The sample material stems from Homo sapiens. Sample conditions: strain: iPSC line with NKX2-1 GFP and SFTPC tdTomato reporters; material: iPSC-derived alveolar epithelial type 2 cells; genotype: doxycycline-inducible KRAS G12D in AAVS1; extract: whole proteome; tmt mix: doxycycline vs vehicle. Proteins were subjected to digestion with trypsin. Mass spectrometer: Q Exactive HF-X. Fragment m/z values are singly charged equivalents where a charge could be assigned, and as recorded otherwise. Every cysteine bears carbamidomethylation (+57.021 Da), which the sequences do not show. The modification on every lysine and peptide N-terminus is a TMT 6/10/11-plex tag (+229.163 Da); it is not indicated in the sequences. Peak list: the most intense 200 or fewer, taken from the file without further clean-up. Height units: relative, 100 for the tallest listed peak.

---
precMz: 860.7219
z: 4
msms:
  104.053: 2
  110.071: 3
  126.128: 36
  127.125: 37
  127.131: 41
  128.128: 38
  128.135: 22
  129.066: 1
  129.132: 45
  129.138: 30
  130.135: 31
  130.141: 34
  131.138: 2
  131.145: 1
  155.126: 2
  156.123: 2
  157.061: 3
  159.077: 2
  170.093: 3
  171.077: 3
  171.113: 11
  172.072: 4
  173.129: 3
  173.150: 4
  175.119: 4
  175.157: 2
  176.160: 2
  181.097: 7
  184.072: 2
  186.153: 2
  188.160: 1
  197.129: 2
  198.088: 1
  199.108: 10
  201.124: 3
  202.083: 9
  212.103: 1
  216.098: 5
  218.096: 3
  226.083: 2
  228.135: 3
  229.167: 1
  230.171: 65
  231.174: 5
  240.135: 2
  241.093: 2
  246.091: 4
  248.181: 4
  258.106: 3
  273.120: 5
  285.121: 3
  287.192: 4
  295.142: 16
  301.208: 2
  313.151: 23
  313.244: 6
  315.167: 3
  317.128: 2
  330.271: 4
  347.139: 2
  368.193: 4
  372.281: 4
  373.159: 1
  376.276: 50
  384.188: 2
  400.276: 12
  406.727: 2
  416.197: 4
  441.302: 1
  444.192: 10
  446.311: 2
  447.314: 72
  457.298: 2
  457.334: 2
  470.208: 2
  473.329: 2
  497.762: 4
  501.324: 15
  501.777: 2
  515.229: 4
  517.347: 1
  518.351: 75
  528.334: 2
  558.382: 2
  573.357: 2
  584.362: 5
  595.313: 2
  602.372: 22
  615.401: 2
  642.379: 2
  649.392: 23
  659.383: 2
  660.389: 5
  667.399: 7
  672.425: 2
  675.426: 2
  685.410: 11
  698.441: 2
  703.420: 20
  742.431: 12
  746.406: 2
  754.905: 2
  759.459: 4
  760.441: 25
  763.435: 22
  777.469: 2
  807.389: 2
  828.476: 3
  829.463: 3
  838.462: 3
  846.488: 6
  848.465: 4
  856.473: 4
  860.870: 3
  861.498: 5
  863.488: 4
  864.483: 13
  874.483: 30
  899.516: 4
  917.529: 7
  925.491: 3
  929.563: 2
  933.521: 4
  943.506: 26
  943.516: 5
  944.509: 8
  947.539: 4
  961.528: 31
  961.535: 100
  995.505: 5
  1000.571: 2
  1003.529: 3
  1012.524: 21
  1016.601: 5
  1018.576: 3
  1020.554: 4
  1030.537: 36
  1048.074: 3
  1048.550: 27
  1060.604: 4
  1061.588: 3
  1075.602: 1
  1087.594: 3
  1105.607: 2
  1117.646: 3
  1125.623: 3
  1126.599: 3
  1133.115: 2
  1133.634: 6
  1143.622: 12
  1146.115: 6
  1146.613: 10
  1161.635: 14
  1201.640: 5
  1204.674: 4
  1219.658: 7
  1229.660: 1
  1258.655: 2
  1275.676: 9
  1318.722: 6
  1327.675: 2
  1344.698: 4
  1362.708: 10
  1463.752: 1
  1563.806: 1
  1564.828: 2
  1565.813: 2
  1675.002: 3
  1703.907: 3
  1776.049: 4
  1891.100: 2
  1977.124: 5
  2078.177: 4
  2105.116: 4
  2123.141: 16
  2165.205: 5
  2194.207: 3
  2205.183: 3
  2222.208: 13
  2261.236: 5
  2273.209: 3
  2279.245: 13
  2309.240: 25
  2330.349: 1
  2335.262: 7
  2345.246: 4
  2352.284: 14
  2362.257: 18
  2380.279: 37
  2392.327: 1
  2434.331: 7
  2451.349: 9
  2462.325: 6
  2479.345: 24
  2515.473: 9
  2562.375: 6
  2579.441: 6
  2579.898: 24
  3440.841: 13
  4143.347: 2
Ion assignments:
mz,ion
104.053,imm M
126.128,reporter
127.125,reporter
127.131,reporter
128.128,reporter
128.135,reporter
129.132,reporter
129.138,reporter
130.135,reporter
130.141,reporter
131.138,reporter
131.145,reporter
159.077,int(TG)
171.113,int(AV)
172.072,int(GN)
173.129,int(SL-CO)
181.097,int(PT-H2O)
184.072,int(NS-H2O)
197.129,int(VP)
198.088,int(NT-H2O)
199.108,int(PT)
201.124,int(SL)
202.083,int(NS)
216.098,int(NT)
218.096,int(NM-CO)
228.135,int(LN)
230.171,whole tag
231.174,whole tag M+1
246.091,int(NM)
273.120,int(TGN)
287.192,b1
295.142,int(PTN-H2O)
313.151,int(PTN)
315.167,int(SLN)
317.128,int(NMA)
347.139,int(TNM)
372.281,a2
376.276,y1
400.276,b2
444.192,int(PTNM)
447.314,y2
457.334,int(KV)
473.329,a3
501.324,b3
515.229,int(PTNMA)
518.351,y3
558.382,int(TKV)
573.357,int(NTK)
584.362,b4-H2O
602.372,b4
615.401,int(KVSA)
649.392,y4
660.389,int(SNTK)
672.425,int(NTKV)
675.426,a5
685.410,b5-H2O
703.420,b5
742.431,b6-H2O
746.406,y5-NH3
760.441,b6
763.435,y5
846.488,a7
856.473,p-NH3^4
864.483,y6
874.483,b7
943.506,b8-H2O
944.509,b8-H2O M+1
961.535,y7
1020.554,a9
1030.537,b9-H2O
1048.550,b9
1060.604,y8
1133.634,a10
1143.622,b10-H2O
1146.115,b19-H2O^2
1146.613,b19-NH3^2
1161.635,b10
1201.640,y10-NH3
1258.655,b11-NH3
1275.676,b11
1344.698,b12-H2O
1362.708,b12
1463.752,b13
1675.002,y12
1776.049,y13
1977.124,y15
2078.177,y16
2105.116,b17-H2O
2123.141,b17
2165.205,y17
2194.207,a18
2205.183,b18-NH3
2222.208,b18
2261.236,y18-H2O
2279.245,y18
2309.240,b19
2352.284,a20
2362.257,b20-H2O
2380.279,b20
2392.327,y19
2451.349,a21
2462.325,b21-NH3
2479.345,b21
Candidate peptides: {"GLTTTGNSSLNSTSNTKVSAVPTNMAAK": "confident"}
Calculated monoisotopic mass: 3438.8597 Da; Mass error: -0.3 ppm; Matched intensity: 80%; Protein match: Zinc finger RNA-binding protein (ZFR, Q96KR1); Species: Homo sapiens; Order taken from the database: S14-N15